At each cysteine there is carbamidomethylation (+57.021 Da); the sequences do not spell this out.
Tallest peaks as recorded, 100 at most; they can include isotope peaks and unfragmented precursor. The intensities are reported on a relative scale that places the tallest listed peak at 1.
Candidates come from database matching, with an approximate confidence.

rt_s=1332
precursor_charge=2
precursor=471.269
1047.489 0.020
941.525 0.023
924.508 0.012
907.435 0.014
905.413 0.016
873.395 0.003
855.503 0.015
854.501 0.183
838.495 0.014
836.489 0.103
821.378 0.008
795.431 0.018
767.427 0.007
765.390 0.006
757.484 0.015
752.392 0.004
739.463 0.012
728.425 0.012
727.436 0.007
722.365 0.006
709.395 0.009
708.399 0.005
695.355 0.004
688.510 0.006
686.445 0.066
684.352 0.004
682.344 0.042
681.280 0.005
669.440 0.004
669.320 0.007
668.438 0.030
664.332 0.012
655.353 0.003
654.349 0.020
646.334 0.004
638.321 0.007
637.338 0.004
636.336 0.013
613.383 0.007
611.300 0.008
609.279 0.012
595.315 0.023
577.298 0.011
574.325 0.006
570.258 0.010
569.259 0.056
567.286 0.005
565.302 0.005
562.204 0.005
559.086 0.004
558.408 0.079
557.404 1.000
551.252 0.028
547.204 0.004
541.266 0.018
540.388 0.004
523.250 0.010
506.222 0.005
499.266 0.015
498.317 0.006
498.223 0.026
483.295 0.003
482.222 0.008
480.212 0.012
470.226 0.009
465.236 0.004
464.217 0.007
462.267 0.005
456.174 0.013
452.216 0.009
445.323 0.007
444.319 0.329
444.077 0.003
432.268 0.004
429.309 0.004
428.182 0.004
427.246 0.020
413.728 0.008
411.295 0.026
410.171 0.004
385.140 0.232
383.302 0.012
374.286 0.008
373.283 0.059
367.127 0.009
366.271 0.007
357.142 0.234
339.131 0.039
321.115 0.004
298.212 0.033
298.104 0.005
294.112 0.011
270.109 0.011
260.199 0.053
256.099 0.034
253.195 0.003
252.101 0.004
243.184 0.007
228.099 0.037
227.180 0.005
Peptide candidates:
  SN(-nh3)AEIALLK	0.75
Precursor neutral mass: 940.523 Da
Ions assigned:
228.099  a3
260.199  y2
298.104  int. N(-nh3)AE
298.212  int. IAL
357.142  a4
367.127  b4-H2O
373.283  y3
374.286  y3 13C
385.140  b4
411.295  int. IALL
444.319  y4
445.323  y4 13C
462.267  p-H2O++
470.226  a5
480.212  b5-H2O
498.223  b5
541.266  a6
551.252  b6-H2O
557.404  y5
558.408  y5 13C
569.259  b6
570.258  b6 13C
654.349  a7
655.353  a7 13C
664.332  b7-H2O
668.438  y6-H2O
669.440  y6-H2O 13C
682.344  b7
686.445  y6
757.484  y7
795.431  b8
836.489  y8-H2O
854.501  y8
855.503  y8 13C

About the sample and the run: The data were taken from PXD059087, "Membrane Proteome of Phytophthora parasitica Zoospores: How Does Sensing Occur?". Taxonomy: Phytophthora nicotianae. Recorded for this sample: material: zoospore flagella membrane fraction; time: zoospore stage; medium: V8 liquid medium, then 2% water agar for 7 days, zoospores released in water; extract: membrane-enriched (Mem-PER), SDS-PAGE gel band in-gel tryptic digest. Protease used: trypsin. Tandem mass spectra were obtained on timsTOF Pro.